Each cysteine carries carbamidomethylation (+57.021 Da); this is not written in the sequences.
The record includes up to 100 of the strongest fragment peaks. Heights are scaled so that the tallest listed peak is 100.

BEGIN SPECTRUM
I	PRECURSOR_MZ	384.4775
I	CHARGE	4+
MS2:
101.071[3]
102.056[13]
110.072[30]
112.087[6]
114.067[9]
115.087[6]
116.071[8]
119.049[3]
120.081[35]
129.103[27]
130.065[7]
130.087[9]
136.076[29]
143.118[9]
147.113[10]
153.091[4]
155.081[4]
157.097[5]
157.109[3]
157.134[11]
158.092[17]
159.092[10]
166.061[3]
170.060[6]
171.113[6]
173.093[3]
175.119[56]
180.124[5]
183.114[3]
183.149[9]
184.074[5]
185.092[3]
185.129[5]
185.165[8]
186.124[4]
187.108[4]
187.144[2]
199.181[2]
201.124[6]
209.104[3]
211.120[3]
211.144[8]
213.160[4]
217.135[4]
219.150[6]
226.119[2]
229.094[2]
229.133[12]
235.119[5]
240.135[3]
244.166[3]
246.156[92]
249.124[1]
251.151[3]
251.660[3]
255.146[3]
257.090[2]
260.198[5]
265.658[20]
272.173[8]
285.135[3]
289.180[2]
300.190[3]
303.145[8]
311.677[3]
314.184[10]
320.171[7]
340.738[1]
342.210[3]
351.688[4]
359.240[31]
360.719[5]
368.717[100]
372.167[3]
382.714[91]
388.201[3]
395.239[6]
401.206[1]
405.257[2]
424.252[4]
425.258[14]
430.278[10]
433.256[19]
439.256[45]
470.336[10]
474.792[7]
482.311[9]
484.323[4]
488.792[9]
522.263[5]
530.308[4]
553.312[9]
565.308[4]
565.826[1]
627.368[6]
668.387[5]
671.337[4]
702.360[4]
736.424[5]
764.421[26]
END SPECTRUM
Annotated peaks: y2 at 246.16 | b6++ at 382.71 | y1 at 175.12 | b7++ at 439.26 | y3 at 359.24 | imm H at 110.07 | imm Y at 136.08 | b6 at 764.42 | b4++ at 265.66 | b3 at 433.26 | y1-NH3 at 158.09 | imm E at 102.06 | int. AL-CO at 157.13 | y4 at 430.28 | b5++ at 314.18 | b8++ at 488.79 | b9++ at 553.31 | int. LP-CO at 183.15 | int. LV-CO at 185.17 | b2-NH3 at 303.15 | int. LP at 211.14 | b2 at 320.17 | b5 at 627.37 | imm R-NH3 at 112.09 | y3++ at 180.12 | int. PH at 235.12 | a6 at 736.42 | int. AL at 185.13 | b4 at 530.31 | int. LV at 213.16 | y1-H2O at 157.11 | int. HL at 251.15 | y3-NH3 at 342.21 | a3 at 405.26
Best candidate: YRLPPHLVEALAR, firm, 99%
Modifications: none
Formula: C71H115N21O17
Precursor mass error: +1.9 ppm
Matched intensity: 57%
Backbone bonds with an ion: 11 of 12
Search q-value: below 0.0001
From protein: Nuclear pore protein (NCU01702, Q7RVQ2)
Residues: 1145-1157
Organism: Neurospora crassa
Order not shown by the fragments: Y1-R2

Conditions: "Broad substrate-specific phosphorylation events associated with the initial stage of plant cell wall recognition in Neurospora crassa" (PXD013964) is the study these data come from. Organism: Neurospora crassa. Conditions of this sample: strain: FGSC 2489; genotype: wild type; medium: Vogel's salts, pre-grown on 2% sucrose; treatment: D-galacturonic acid + L-rhamnose; dose: 1 mM each; time: 2 minute. Protein cleavage by trypsin. These spectra were measured on Q Exactive.